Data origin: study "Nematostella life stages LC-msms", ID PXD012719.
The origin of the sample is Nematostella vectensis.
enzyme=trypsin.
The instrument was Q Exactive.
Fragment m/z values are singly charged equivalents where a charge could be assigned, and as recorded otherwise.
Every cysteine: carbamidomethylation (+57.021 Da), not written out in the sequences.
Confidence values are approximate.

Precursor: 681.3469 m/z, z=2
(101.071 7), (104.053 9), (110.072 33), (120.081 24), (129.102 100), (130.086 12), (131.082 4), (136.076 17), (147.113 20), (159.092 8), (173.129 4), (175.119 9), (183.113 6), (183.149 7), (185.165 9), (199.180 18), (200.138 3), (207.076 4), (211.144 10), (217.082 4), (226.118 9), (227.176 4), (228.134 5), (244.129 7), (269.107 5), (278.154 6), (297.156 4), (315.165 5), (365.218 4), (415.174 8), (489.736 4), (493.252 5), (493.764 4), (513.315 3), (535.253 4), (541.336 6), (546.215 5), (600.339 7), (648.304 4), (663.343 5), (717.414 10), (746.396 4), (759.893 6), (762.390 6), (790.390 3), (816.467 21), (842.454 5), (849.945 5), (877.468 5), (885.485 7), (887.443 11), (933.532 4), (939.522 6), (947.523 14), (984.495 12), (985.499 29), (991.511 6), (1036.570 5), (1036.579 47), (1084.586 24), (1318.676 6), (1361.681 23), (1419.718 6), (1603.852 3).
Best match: (+43.01)-YAHMVGLETGLK 0.85
Elemental formula: C60H96N16O18S
Monoisotopic mass: 1360.6809 Da
Fragment ions: 104.053 = Imm-M, 110.072 = Imm-H, 129.102 = y1-H2O, 130.086 = y1-NH3, 136.076 = Imm-Y, 147.113 = y1, 207.076 = b1, 415.174 = b3, 546.215 = b4, 717.414 = y7, 947.523 = y9, 1084.586 = y10, 1361.681 = parent